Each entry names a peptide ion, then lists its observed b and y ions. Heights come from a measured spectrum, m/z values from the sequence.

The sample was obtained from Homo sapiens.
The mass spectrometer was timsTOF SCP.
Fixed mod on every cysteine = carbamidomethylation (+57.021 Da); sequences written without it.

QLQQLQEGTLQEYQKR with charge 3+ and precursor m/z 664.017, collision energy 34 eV
{242.150, 170} "b_2"
{303.214, 527} "y_2"
{370.208, 325} "b_3"
{426.222, 635} "y_6^2+"
{431.272, 201} "y_3"
{498.267, 364} "b_4"
{533.288, 387} "y_8^2+"
{561.799, 364} "y_9^2+"
{594.336, 937} "y_4"
{611.351, 519} "b_5"
{626.320, 356} "y_10^2+"
{690.349, 999} "y_11^2+"
{723.378, 325} "y_5"
{739.410, 472} "b_6"
{746.891, 341} "y_12^2+"
{810.921, 434} "y_13^2+"
{851.437, 503} "y_6"
{908.465, 380} "b_15^2+"
{931.492, 441} "y_15^2+"
{964.521, 178} "y_7"
{1065.569, 70} "y_8"
{1122.590, 325} "y_9"
{1251.633, 139} "y_10"

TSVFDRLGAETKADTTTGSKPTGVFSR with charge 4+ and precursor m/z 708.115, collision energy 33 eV
{262.151, 181} "y_2"
{288.155, 148} "b_3"
{382.208, 339} "y_7^2+"
{409.219, 102} "y_3"
{446.256, 140} "y_8^2+"
{508.288, 82} "y_4"
{518.283, 208} "y_10^2+"
{550.251, 75} "b_5"
{565.309, 310} "y_5"
{568.807, 131} "y_11^2+"
{589.296, 133} "b_11^2+"
{619.330, 150} "y_12^2+"
{653.344, 58} "b_12^2+"
{666.357, 290} "y_6"
{669.854, 360} "y_13^2+"
{688.862, 254} "b_13^2+"
{706.352, 123} "b_6"
{727.368, 240} "y_14^2+"
{746.376, 138} "b_14^2+"
{762.886, 278} "y_15^2+"
{763.410, 999} "y_7"
{796.899, 116} "b_15^2+"
{826.934, 80} "y_16^2+"
{847.423, 133} "b_16^2+"
{876.457, 152} "b_8"
{877.458, 172} "y_17^2+"
{891.505, 148} "y_8"
{897.947, 143} "b_17^2+"
{926.458, 194} "b_18^2+"
{941.979, 27} "y_18^2+"
{947.495, 53} "b_9"
{969.974, 121} "b_19^2+"
{977.497, 148} "y_19^2+"
{978.537, 94} "y_9"
{1006.008, 24} "y_20^2+"
{1034.021, 155} "b_20^2+"
{1035.558, 106} "y_10"
{1076.537, 220} "b_10"
{1136.606, 87} "y_11"
{1177.585, 60} "b_11"
{1453.728, 44} "y_14"

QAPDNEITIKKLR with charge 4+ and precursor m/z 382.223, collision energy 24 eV
{272.700, 460} "y_4^2+"
{288.203, 578} "y_2"
{379.766, 687} "y_6^2+"
{416.298, 999} "y_3"
{436.308, 757} "y_7^2+"
{544.393, 336} "y_4"
{615.364, 702} "y_10^2+"
{657.477, 351} "y_5"
{758.525, 164} "y_6"
{871.609, 328} "y_7"

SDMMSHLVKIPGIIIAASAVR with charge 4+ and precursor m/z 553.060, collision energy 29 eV
{252.150, 669} "y_5^2+"
{334.107, 174} "b_3"
{345.224, 405} "y_3"
{400.753, 438} "y_8^2+"
{432.257, 353} "y_4"
{503.294, 386} "y_5"
{552.179, 311} "b_5"
{571.788, 570} "b_10^2+"
{574.331, 999} "y_6"
{648.826, 344} "b_12^2+"
{687.415, 368} "y_7"
{689.238, 141} "b_6"
{705.368, 42} "b_13^2+"
{761.910, 203} "b_14^2+"
{800.499, 179} "y_8"
{802.322, 273} "b_7"
{901.391, 207} "b_8"
{1067.657, 269} "y_11"
{1142.570, 94} "b_10"